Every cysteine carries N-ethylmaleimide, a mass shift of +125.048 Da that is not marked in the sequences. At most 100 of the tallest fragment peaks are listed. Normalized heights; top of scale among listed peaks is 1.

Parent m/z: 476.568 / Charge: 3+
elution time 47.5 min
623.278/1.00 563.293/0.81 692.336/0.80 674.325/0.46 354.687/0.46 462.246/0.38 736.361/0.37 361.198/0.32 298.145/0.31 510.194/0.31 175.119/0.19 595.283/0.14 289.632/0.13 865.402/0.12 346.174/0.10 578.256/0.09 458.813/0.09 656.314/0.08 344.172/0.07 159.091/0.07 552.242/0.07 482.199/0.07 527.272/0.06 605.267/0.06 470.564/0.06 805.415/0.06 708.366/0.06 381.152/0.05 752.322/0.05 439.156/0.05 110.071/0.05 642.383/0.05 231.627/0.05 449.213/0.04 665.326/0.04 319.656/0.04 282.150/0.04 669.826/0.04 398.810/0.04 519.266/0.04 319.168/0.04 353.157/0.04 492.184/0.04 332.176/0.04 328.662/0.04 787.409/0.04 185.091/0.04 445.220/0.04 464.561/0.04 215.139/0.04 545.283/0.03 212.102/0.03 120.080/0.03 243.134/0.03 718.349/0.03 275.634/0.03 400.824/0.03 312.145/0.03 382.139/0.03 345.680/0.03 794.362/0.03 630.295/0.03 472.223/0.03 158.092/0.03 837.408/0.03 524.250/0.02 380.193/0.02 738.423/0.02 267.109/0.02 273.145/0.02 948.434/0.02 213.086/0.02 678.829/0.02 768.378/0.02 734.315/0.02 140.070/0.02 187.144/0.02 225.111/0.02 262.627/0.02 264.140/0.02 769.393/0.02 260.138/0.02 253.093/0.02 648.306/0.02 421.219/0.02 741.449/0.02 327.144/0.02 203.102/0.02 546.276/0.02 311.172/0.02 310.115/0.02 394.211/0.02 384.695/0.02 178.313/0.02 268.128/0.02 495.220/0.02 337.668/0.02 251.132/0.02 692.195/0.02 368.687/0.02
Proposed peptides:
1. AGDHELIETTWR, probability 0.99
Modified residues: none
Molecular formula: C62H94N18O21
Calculated monoisotopic mass: 1426.6841 Da
Backbone bonds with an ion: 9 of 11
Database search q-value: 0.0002
Precursor neutral mass: 1426.682 Da
Peak identities: 623.278 -> b6, 563.293 -> y4, 692.336 -> y5, 674.325 -> y5-H2O, 462.246 -> y3, 736.361 -> b7, 361.198 -> y2, 510.194 -> b5, 175.119 -> y1, 595.283 -> a6, 865.402 -> b8, 344.172 -> y2-NH3, 159.091 -> imm W, 482.199 -> a5, 605.267 -> b6-H2O, 470.564 -> p-H2O+++, 805.415 -> y6, 708.366 -> a7, 381.152 -> b4, 439.156 -> int(GDHE), 110.071 -> imm H, 231.627 -> y3++, 282.150 -> y4++, 669.826 -> y11-H2O++, 353.157 -> a4, 492.184 -> b5-H2O, 787.409 -> y6-H2O, 185.091 -> int(TT-H2O), 445.220 -> y3-NH3, 215.139 -> int(EL-CO), 545.283 -> y4-H2O, 243.134 -> int(EL), 718.349 -> b7-H2O, 312.145 -> b6++, 382.139 -> int(DHE), 158.092 -> y1-NH3, 837.408 -> a8, 380.193 -> int(HEL), 267.109 -> int(HE), 273.145 -> y4-H2O++, 948.434 -> b9-H2O, 678.829 -> y11++, 253.093 -> int(DH), 203.102 -> int(TT), 310.115 -> int(GDH), 394.211 -> y6-H2O++, 495.220 -> int(DHEL), 337.668 -> y5-H2O++, 368.687 -> b7++

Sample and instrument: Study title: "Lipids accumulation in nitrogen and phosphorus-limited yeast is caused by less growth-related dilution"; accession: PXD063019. Species listed for the study: Yarrowia lipolytica and Rhodotorula toruloides. The sample: strain: IFO0880; material: cells; method: label-free data-dependent acquisition, Orbitrap Fusion Lumos. The protein sample was treated with trypsin for digestion. Which fragmentation method? HCD.